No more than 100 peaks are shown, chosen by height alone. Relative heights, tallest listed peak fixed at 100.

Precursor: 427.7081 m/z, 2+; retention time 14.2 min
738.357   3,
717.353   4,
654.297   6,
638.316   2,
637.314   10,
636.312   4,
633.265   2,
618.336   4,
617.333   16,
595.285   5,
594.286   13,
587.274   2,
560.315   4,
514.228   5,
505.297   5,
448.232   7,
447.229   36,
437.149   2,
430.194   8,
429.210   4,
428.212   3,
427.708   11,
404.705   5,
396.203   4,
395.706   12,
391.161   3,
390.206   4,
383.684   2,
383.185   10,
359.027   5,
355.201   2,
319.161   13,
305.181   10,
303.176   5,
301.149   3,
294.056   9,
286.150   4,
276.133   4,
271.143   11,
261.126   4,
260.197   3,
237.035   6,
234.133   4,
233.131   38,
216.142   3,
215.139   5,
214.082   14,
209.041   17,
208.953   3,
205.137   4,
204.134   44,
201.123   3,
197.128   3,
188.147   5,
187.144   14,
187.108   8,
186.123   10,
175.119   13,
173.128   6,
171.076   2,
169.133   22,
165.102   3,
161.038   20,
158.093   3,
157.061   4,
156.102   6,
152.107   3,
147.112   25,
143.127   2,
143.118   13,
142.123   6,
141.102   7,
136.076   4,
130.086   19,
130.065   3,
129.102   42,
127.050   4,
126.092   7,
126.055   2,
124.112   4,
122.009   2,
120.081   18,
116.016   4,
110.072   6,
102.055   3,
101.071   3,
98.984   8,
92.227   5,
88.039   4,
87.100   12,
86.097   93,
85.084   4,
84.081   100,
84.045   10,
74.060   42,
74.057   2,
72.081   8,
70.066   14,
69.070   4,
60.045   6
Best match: M(+15.99)IFQDGK
Confidence in the match: strong
Modified residues: oxidation on M1; Formula: C37H59N9O12S; Monoisotopic mass: 853.4004 Da; Precursor mass error: +1.5 ppm; Share of listed intensity explained: 51%; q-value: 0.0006; Protein's organism: Drosophila melanogaster; Order not shown by the fragments: M1-I2, F3-Q4
Ions assigned: 147.112 = y1; 204.134 = y2; 319.161 = y3; 594.286 = y5; 261.126 = b2; 129.102 = y1-H2O; 130.086 = y1-NH3; 186.123 = y2-H2O; 187.108 = y2-NH3; 301.149 = y3-H2O; 429.210 = y4-H2O; 430.194 = y4-NH3; 197.128 = b2-CH4SO; 633.265 = b5-H2O; 233.131 = a2; 395.706 = prec-CH4SO++; 427.708 = prec++; 391.161 = internal FQD; 84.045 = imm(Q-NH3); 84.081 = imm(K-NH3); 86.097 = imm(L/I); 88.039 = imm(D); 101.071 = imm(Q); 120.081 = imm(F); 85.084 = imm(K-NH3) M+1; 87.100 = imm(L/I) M+1; 205.137 = y2 M+1; 234.133 = a2 M+1; 428.212 = prec++ M+1; 595.285 = y5 M+1

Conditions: The origin of the sample is Drosophila melanogaster. The sample: material: larval hemolymph; genotype: fat body Mgat2-V5-TurboID (Golgi-targeted); treatment: wing disc ablation. Proteins were digested with trypsin. Run on Q Exactive, fragmented with HCD.